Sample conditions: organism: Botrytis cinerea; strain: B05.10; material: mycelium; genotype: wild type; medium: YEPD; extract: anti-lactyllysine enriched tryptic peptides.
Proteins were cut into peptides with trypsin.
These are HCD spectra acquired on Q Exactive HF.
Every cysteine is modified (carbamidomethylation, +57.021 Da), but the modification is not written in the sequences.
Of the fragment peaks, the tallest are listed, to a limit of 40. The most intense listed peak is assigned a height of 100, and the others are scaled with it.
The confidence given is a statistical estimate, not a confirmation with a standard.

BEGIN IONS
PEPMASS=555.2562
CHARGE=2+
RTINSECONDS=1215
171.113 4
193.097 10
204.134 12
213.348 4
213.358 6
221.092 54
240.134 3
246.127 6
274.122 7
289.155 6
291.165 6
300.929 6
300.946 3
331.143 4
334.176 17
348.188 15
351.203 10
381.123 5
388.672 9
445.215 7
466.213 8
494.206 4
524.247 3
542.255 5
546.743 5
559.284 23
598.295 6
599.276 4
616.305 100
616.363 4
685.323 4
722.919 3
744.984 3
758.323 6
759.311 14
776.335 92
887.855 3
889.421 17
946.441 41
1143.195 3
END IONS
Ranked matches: {"YGLCGPNGSGK": 0.99}
Modified residues: only the fixed ones
Chemical formula: C46H72N14O16S
Mass error: +0.6 ppm
Backbone bonds with an ion: 8 of 10
Observed mass: 1108.498 Da
What each peak is:
204.134 y2
291.165 y3
348.188 y4
559.284 y6
616.305 y7
776.335 y8
388.672 y8 2+
889.421 y9
445.215 y9 2+
946.441 y10
221.092 b2
334.176 b3
494.206 b4
542.255 y6-NH3
598.295 y7-H2O
599.276 y7-NH3
758.323 y8-H2O
759.311 y8-NH3
193.097 a2
466.213 a4
546.743 p-NH3 2+
171.113 int. GL
246.127 int. LC-CO
274.122 int. LC
331.143 int. GLC